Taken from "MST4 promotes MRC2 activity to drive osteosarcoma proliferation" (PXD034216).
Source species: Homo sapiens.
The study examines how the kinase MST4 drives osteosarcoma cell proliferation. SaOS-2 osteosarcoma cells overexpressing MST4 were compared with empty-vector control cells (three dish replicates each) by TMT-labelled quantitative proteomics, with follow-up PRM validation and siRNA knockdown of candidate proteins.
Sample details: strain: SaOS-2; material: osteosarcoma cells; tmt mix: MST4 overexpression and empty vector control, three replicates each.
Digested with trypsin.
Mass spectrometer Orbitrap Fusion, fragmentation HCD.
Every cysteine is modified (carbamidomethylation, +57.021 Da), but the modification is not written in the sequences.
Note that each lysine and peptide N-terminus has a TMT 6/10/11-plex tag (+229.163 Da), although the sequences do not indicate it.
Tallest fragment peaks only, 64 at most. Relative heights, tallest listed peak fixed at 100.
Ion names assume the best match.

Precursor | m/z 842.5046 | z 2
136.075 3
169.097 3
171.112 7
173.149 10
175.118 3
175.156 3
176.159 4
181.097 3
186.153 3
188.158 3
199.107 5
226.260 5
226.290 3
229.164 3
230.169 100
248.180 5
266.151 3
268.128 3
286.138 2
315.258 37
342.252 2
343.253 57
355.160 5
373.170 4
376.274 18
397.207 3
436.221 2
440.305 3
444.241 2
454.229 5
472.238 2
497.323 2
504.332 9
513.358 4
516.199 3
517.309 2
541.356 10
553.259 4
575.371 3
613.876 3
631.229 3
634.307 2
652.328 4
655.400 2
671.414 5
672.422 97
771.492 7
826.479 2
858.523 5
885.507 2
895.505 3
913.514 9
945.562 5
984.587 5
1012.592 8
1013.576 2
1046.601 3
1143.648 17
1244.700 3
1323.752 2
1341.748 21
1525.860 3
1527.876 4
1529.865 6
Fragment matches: 230.169 cleaved tag, 672.422 y4, 343.253 b1, 315.258 a1, 1341.748 y11, 376.274 y1, 1143.648 y9, 541.356 b3, 913.514 b7, 504.332 y2, 1012.592 b8, 771.492 y5, 171.112 int. PT-CO, 199.107 int. PT, 858.523 y6, 984.587 a8, 945.562 y7, 513.358 a3, 373.170 int. PTSS, 268.128 int. PTS-H2O, 181.097 int. PT-H2O, 1244.700 y10, 895.505 b7-H2O, 440.305 b2, 575.371 y3, 1046.601 y8, 397.207 int. PTPT, 169.097 int. PA, 286.138 int. PTS, 826.479 b6, 655.400 y4-NH3, 1323.752 y11-H2O, 472.238 int. PTSSV
Peptide matches: {"LPTPTSSVPAQK": "almost certain, 99%"}
Modified residues: only the fixed ones; Theoretical neutral mass: 1682.9973 Da; Backbone bonds with an ion: 11 of 11; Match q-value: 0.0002; From protein: WW domain-containing adapter protein with coiled-coil (WAC, Q9BTA9); Position in protein: 291-302; Precursor neutral mass: 1682.995 Da; Order not fixed by the main ion series: none